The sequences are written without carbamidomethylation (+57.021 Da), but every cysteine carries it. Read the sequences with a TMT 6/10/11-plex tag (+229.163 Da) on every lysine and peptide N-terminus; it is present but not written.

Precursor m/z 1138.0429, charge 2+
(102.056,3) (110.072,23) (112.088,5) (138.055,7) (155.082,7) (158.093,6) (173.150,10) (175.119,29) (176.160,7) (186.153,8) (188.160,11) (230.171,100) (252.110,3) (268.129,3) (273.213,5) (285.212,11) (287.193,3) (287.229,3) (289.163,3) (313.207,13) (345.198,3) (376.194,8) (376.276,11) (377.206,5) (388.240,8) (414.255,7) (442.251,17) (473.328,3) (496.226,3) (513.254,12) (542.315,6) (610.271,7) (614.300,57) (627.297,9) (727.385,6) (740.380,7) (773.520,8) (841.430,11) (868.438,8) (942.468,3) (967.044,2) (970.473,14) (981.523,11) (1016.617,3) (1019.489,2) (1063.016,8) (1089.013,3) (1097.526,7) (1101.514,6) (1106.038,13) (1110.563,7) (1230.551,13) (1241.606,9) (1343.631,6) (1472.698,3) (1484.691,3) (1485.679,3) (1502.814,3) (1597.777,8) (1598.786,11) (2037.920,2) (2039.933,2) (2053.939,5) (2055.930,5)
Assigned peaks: y1 = 175.119; y2 = 289.163; y3 = 376.194; y4 = 513.254; y5 = 627.297; y6 = 740.380; y7 = 868.438; y8 = 981.523; y9 = 1110.563; y10 = 1241.606; y12 = 1484.691; y13 = 1597.777; b1 = 377.206; y1-17 = 158.093; y4-17 = 496.226; y5-17 = 610.271; b2-64 = 442.251; b4-64 = 614.300; b5-64 = 727.385; b6-64 = 841.430; b7-64 = 970.473; b8-64 = 1101.514; b9-64 = 1230.551; b10-64 = 1343.631; p-64(2+) = 1106.038; immonium E = 102.056; immonium H = 110.072; immonium R-17 = 112.088; tag ion = 230.171; y13 M+1 = 1598.786
Best hit: M[Oxidation]EGDLNEMEIQLNHSNR
Confidence: 99%
PTMs: oxidation on M1
Theoretical neutral mass: 2274.0572 Da
Error: +6.2 ppm
Share of listed intensity explained: 69%
Bonds covered: 13 of 16
Observed mass: 2274.071 Da
Order not fixed by the main ion series: E2-D4, N6-E7

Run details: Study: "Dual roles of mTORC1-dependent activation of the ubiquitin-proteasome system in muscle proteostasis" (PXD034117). In terms of species, the sample is from Mus musculus. Enzyme used for proteolysis: trypsin. Mass spectrometer: Q Exactive HF.